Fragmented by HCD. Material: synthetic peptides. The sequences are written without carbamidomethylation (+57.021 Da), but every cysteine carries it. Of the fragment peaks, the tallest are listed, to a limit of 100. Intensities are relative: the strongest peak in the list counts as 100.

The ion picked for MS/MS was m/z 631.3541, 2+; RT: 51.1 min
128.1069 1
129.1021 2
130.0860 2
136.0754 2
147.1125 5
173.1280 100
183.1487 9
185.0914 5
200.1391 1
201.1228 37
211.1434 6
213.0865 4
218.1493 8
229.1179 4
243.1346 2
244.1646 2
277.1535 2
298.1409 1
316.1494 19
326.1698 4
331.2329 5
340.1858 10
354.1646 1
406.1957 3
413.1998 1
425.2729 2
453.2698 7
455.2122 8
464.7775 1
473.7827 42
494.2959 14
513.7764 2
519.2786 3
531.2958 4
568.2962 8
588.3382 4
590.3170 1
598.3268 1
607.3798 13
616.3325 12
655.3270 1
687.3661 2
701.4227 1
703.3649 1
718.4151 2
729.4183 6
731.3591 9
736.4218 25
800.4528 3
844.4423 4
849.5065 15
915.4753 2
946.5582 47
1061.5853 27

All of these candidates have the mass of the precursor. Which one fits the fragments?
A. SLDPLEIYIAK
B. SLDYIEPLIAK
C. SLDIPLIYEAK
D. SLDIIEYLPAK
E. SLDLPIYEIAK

A, that is, SLDPLEIYIAK. Matched b and y fragment ions: 15 for A, 9 for B, 9 for C, 8 for D and 10 for E.

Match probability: 99%
Marked peaks: 129.1021: y1-H2O+, 130.0860: y1-NH3+, 136.0754: imm Y, 147.1125: y1+, 173.1280: a2+, 183.1487: internal PL-CO, 185.0914: internal DP-CO, 200.1391: y2-H2O+, 201.1228: b2+, 211.1434: internal PL, 213.0865: internal DP, 218.1493: y2+, 229.1179: internal LD, 243.1346: internal LE, 277.1535: internal IY, 298.1409: b3-H2O+, 316.1494: b3+, 326.1698: internal LDP, 331.2329: y3+, 340.1858: internal PLE, 406.1957: internal EIY, 413.1998: b4+, 453.2698: internal PLEI, 455.2122: internal DPLE, 464.7775: y8-H2O++, 473.7827: y8++, 494.2959: y4+, 519.2786: internal LEIY, 531.2958: y9++, 607.3798: y5+, 616.3325: internal PLEIY, 655.3270: b6+, 718.4151: y6-H2O+, 729.4183: internal PLEIYI, 736.4218: y6+, 849.5065: y7+, 946.5582: y8+, 1061.5853: y9+